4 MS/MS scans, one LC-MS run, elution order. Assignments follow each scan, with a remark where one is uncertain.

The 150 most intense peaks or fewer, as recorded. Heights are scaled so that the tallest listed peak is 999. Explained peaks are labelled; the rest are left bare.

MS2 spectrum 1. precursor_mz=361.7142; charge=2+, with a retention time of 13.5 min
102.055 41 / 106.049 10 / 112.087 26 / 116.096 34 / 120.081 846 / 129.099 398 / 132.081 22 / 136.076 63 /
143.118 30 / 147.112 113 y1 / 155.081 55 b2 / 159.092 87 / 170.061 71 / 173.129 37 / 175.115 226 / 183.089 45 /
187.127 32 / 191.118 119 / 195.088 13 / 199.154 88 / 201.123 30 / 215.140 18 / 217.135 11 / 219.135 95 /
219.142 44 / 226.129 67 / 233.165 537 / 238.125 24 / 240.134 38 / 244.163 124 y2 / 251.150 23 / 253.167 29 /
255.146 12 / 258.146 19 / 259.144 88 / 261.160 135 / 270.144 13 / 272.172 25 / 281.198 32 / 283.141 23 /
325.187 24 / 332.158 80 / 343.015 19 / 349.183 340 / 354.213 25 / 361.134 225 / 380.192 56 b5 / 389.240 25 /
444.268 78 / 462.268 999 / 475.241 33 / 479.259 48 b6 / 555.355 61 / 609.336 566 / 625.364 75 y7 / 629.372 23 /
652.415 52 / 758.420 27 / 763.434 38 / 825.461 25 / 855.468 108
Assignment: [Delta:H(2)C(2)]-AGGPAVPK [very low]

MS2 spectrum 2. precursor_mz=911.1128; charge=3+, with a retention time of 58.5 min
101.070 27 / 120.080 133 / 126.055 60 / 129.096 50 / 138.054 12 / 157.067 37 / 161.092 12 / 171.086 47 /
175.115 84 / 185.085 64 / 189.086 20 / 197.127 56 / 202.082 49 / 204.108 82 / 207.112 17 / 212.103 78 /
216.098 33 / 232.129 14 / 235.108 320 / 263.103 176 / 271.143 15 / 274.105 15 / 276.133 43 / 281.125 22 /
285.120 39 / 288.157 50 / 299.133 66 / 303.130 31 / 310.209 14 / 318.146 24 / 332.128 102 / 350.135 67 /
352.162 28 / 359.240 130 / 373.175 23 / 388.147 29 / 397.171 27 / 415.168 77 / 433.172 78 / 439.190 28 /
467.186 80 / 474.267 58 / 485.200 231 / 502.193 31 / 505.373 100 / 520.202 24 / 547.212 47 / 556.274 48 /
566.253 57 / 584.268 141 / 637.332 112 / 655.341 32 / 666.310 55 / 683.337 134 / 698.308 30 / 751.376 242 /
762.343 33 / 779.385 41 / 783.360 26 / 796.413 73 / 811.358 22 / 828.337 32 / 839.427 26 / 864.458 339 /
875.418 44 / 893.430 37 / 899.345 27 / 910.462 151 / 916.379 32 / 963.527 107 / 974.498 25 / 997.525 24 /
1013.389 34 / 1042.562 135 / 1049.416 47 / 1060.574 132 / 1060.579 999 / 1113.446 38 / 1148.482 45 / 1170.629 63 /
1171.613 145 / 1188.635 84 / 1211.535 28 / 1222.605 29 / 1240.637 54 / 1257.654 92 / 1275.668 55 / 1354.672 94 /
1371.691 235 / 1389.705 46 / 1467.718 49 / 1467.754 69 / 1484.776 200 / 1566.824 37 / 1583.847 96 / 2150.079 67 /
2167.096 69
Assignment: no peptide assigned

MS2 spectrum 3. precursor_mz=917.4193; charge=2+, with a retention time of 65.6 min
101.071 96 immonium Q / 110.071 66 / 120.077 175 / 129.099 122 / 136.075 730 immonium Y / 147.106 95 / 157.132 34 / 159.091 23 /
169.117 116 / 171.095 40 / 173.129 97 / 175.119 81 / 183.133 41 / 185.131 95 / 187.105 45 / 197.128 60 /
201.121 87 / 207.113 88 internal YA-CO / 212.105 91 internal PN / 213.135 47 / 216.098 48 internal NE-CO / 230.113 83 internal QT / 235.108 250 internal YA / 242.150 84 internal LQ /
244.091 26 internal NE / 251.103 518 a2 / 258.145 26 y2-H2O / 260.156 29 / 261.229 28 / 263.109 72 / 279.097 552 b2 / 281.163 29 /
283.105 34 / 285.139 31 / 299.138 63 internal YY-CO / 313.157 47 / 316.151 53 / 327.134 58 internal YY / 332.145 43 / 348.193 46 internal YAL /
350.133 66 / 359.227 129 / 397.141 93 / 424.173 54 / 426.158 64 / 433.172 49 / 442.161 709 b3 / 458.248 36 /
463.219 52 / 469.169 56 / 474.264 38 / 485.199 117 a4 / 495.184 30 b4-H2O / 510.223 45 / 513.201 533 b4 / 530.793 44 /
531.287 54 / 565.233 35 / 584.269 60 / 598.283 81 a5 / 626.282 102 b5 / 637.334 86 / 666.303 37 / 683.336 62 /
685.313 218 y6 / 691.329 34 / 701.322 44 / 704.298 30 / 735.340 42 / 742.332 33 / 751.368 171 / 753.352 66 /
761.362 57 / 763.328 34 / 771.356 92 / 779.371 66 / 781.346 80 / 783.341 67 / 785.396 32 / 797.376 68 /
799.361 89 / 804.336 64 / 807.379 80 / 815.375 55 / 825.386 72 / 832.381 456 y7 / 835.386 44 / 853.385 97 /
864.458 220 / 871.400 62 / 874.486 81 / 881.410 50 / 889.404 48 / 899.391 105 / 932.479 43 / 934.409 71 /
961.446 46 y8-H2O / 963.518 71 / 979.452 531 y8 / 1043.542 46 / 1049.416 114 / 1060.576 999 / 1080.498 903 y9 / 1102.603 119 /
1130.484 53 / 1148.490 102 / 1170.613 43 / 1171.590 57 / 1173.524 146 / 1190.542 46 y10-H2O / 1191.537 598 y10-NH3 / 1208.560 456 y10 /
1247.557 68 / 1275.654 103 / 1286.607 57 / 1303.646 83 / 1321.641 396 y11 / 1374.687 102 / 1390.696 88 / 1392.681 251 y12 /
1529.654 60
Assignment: DYYALQTFFN[Ammonia-loss]TPNEK [very low]; DYYALQTFFNTPN[Ammonia-loss]EK [very low]
These differ only in where the modification sits.

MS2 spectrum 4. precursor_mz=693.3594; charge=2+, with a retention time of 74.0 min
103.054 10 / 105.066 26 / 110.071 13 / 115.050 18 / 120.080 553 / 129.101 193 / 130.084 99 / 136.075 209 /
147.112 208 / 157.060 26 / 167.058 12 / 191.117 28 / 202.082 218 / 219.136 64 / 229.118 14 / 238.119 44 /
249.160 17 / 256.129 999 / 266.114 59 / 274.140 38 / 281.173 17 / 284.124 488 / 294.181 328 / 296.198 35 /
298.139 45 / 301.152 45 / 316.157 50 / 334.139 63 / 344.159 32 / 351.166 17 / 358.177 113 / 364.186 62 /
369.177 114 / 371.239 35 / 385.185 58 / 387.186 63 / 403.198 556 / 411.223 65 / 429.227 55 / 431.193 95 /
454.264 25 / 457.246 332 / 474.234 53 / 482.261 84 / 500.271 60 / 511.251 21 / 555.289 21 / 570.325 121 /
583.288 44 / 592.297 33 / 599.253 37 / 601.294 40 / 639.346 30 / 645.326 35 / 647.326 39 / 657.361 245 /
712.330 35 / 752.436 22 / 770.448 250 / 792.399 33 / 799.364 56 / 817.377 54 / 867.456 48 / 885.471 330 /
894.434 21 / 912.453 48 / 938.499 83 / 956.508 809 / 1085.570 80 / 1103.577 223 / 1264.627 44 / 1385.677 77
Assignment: unknown

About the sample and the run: enzyme=trypsin.